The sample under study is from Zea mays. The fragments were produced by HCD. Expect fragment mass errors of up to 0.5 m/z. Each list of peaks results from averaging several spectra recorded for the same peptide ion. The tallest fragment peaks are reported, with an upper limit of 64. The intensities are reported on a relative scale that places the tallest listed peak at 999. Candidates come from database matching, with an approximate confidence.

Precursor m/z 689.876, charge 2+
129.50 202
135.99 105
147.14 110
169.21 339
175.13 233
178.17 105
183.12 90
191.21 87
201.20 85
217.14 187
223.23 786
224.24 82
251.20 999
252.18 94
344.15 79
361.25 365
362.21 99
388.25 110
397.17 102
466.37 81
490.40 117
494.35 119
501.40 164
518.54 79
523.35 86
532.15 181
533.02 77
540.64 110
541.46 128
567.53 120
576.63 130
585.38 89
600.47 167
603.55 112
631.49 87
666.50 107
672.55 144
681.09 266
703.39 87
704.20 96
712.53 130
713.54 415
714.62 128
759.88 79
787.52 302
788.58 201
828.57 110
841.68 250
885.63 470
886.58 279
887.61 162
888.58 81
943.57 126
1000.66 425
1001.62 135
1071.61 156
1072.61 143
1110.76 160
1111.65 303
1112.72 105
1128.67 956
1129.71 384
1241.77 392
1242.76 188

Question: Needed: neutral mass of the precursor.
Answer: 1377.737 Da = 2 × (m/z − 1.00728).

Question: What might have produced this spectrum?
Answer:
#1 HLQDGDIVLVNR [very strong, 99%]

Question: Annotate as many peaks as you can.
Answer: {"y1": 175.13, "y3": 388.25, "y4": 501.40, "y5": 600.47, "y6": 713.54, "y7": 828.57, "y8": 885.63, "y9": 1000.66, "y10": 1128.67, "y11": 1241.77, "b2": 251.20, "b4": 494.35, "b6": 666.50, "y10-NH3": 1111.65, "b3-H2O": 361.25, "a2": 223.23, "a4": 466.37, "a5": 523.35, "precursor-H2O 2+": 681.09, "y6 isotope": 714.62, "y8 isotope": 886.58, "y9 isotope": 1001.62, "y10-NH3 isotope": 1112.72, "y10 isotope": 1129.71, "y11 isotope": 1242.76}

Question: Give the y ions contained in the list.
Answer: y1, y3, y4, y5, y6, y7, y8, y9, y10 and y11.

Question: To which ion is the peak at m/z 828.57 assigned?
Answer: m/z 828.57 is labelled y7, which refers to the last 7 residues (DIVLVNR), charge 1+.